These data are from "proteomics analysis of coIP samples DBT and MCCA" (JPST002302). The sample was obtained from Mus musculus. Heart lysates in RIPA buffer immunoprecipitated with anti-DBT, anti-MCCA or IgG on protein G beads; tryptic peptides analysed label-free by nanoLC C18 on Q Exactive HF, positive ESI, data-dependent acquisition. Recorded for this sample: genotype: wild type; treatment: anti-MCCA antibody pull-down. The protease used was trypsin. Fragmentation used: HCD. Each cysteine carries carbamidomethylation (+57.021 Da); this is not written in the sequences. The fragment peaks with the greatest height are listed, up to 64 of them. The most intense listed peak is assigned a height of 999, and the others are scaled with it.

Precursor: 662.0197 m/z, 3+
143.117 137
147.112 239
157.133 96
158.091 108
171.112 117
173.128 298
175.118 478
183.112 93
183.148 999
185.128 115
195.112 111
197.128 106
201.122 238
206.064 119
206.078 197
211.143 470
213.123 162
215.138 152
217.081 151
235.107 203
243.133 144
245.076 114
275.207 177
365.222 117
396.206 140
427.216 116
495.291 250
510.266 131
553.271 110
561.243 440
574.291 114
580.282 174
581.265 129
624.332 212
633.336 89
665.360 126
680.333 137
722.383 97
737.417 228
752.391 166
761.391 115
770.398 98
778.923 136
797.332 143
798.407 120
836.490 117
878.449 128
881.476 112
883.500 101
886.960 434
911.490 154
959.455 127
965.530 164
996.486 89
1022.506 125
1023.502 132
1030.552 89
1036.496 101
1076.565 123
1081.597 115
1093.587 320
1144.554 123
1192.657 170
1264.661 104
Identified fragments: 147.112 = y1, 183.148 = a2, 211.143 = b2, 275.207 = y2, 427.216 = b4, 495.291 = y4, 510.266 = b9²⁺, 624.332 = y5, 665.360 = y11²⁺, 737.417 = y6, 836.490 = y7, 878.449 = y15-H2O²⁺, 965.530 = y8, 1076.565 = y9-NH3, 1093.587 = y9, 1192.657 = y10
Likeliest peptide: (+26)-LASELDHVQEVLEGYKK (85%) or other (15%)
Modified residues: an acetaldehyde adduct on the N-terminus; Calculated mass: 1983.0313 Da; Error: +3.0 ppm; Explained intensity: 35%; Bond coverage: 12 of 16